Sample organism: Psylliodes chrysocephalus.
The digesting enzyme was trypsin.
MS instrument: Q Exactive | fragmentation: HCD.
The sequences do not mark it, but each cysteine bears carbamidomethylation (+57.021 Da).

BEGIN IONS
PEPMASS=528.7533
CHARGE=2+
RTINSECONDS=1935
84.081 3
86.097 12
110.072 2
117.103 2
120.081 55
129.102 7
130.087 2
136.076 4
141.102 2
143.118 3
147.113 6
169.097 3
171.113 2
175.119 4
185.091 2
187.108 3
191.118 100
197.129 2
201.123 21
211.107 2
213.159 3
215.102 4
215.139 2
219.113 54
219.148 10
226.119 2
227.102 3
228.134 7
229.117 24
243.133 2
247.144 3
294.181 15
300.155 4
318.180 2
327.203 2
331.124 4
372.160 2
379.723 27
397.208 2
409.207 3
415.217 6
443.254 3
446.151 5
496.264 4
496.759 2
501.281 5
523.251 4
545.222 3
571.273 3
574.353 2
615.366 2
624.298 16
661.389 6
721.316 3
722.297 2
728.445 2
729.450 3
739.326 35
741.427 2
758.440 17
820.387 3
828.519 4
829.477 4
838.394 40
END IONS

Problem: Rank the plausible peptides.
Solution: AFVDTNDFK (very high, 99%)

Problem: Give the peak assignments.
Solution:
| m/z | ion |
|---|---|
| 84.081 | K-NH3 immonium |
| 120.081 | F immonium |
| 129.102 | y1-H2O |
| 130.087 | y1-NH3 |
| 147.113 | y1 |
| 187.108 | VD-CO internal |
| 191.118 | a2 |
| 215.102 | VD internal |
| 219.113 | b2 |
| 219.148 | FV-CO internal |
| 247.144 | FV internal |
| 294.181 | y2 |
| 318.180 | b3 |
| 331.124 | DTN internal |
| 409.207 | y3 |
| 446.151 | DTND internal |
| 523.251 | y4 |
| 624.298 | y5 |
| 721.316 | y6-H2O |
| 722.297 | y6-NH3 |
| 739.326 | y6 |
| 820.387 | y7-H2O |
| 838.394 | y7 |
Probably co-isolated: DLAPSAALTAK [z=2] - b2 229.117, b3 300.155, b4 397.208, y6 574.353, y7 661.389, y8 758.440, y9 829.477